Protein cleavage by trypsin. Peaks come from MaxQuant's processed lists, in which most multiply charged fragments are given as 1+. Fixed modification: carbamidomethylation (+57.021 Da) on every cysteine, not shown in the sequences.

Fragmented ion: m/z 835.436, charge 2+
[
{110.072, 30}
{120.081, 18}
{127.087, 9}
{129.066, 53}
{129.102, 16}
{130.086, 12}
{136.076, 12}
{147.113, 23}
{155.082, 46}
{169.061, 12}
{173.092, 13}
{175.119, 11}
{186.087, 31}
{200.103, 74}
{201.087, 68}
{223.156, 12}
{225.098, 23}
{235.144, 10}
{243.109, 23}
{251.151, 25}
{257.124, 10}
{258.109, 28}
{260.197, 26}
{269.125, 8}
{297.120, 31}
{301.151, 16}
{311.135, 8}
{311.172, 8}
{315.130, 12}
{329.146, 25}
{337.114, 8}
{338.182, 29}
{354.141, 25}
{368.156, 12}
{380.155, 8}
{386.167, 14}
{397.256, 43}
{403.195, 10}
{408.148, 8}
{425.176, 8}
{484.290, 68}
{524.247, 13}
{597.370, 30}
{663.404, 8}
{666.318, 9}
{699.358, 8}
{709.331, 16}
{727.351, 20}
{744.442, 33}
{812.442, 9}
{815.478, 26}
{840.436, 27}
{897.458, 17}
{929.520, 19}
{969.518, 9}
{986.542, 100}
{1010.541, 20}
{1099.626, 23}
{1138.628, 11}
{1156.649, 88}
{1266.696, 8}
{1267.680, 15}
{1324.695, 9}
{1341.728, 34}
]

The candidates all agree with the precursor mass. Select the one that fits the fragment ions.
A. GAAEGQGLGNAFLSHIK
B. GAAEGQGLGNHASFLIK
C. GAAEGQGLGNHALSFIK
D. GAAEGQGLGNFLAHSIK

Answer: A (GAAEGQGLGNAFLSHIK).

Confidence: firm, 99%
Marked peaks:
| m/z | ion |
|---|---|
| 110.072 | imm. H |
| 120.081 | imm. F |
| 129.066 | b_2 |
| 129.102 | y_1-18 |
| 130.086 | y_1-17 |
| 147.113 | y_1 |
| 173.092 | int AE-28 |
| 186.087 | int GQ |
| 200.103 | b_3 |
| 201.087 | int AE |
| 223.156 | int HI-28 |
| 225.098 | int SH |
| 243.109 | int GQG |
| 251.151 | int HI |
| 258.109 | int AEG |
| 260.197 | y_2 |
| 297.120 | int EGQ-18 |
| 301.151 | a_4 |
| 311.135 | b_4-18 |
| 315.130 | int EGQ |
| 329.146 | b_4 |
| 338.182 | int LSH |
| 368.156 | b_5-18 |
| 386.167 | b_5 |
| 397.256 | y_3 |
| 484.290 | y_4 |
| 597.370 | y_5 |
| 666.318 | b_8-18 |
| 744.442 | y_6 |
| 815.478 | y_7 |
| 929.520 | y_8 |
| 969.518 | y_9-17 |
| 986.542 | y_9 |
| 1099.626 | y_10 |
| 1138.628 | y_11-18 |
| 1156.649 | y_11 |
| 1266.696 | y_12-18 |
| 1267.680 | y_12-17 |
| 1324.695 | y_13-17 |
| 1341.728 | y_13 |